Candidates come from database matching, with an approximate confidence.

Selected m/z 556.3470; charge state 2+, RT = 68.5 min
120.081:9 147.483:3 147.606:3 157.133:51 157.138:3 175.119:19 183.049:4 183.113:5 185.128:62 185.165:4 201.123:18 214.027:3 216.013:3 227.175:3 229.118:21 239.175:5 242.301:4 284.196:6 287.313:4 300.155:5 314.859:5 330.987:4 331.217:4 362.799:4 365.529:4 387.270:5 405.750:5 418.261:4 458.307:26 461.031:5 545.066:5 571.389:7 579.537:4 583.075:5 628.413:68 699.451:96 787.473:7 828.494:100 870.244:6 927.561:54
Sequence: ALVEAGLAVLR
Probability: 99%
Chemical formula: C50H90N14O14
Monoisotopic mass: 1110.6761 Da
Mass error: +3.0 ppm
Share of listed intensity explained: 82%
Bond coverage: 8 of 10
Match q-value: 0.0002
Precursor neutral mass: 1110.679 Da
Peak identities: 157.13 is a2, 175.12 is y1, 185.13 is b2, 201.12 is int(VE-CO), 229.12 is int(VE), 284.20 is b3, 300.16 is int(VEA), 387.27 is y3, 458.31 is y4, 571.39 is y5, 628.41 is y6, 699.45 is y7, 828.49 is y8, 927.56 is y9

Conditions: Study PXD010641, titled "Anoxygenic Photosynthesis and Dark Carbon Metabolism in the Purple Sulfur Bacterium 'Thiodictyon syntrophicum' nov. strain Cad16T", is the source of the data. Sample from Candidatus Thiodictyon syntrophicum str. Cad16. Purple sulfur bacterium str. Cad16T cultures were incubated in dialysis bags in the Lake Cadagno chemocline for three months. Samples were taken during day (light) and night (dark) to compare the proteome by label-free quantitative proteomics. Conditions of this sample: strain: Cad16T; genome: GCA_002813775.1; material: cells from in situ dialysis bag culture; medium: autotrophic Pfennig's medium II; setting: Lake Cadagno chemocline, in situ. Peptides were produced with trypsin as the protease. Measured on Q Exactive (HCD).